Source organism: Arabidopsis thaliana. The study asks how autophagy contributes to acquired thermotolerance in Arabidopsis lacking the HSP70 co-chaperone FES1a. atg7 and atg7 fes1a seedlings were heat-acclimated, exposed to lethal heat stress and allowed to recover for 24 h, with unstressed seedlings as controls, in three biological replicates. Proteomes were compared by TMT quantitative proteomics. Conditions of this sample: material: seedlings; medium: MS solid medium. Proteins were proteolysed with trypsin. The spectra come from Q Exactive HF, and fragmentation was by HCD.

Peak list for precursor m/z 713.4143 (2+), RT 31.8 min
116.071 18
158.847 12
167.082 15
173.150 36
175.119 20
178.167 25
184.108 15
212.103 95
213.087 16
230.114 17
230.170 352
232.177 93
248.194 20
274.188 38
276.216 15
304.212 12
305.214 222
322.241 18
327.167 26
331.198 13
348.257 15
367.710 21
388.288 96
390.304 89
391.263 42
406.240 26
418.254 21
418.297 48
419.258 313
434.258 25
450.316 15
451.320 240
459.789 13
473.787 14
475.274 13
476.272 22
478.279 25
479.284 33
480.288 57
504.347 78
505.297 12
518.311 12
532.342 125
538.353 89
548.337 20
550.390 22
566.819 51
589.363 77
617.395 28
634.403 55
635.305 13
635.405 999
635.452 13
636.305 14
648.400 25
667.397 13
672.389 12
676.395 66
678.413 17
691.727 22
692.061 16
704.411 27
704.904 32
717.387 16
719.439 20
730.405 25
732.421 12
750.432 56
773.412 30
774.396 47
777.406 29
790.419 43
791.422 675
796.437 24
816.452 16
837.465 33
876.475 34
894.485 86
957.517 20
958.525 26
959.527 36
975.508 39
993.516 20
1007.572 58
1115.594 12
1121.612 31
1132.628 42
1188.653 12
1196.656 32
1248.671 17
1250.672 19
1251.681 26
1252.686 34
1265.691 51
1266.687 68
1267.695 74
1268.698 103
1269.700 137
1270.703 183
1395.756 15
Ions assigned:
- y1 +K[+304.2071], 451.320
- y2 +S, 538.353
- y3 +P, 635.405
- y4 +D, 750.432
- y5 +S, 837.465
- y6 +G, 894.485
- y7 +L, 1007.572
- b1 +[+304.2071]-N, 419.258
- b2 +L, 532.342
- b3 +G, 589.363
- b4 +S, 676.395
- b5 +D, 791.422
- b7 +PS, 975.508
- y3-18, 617.395
- y4-18, 732.421
- y6-18, 876.475
- b5-18, 773.412
- b5-17, 774.396
- a1, 391.263
- a2, 504.347
- a4, 648.400
- p-18^2+, 704.411
- p-17^2+, 704.904
- int DP, 213.087
- whole tag, 305.214
Candidate sequences: {"[+304.2071]-NLGSDPSK[+304.2071]": 0.99}
Modifications: a TMTpro tag on the N-terminus and a TMTpro tag on K8
Precursor error: +1.4 ppm
Bond coverage: 7 of 7
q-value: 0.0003
Order not shown by the fragments: none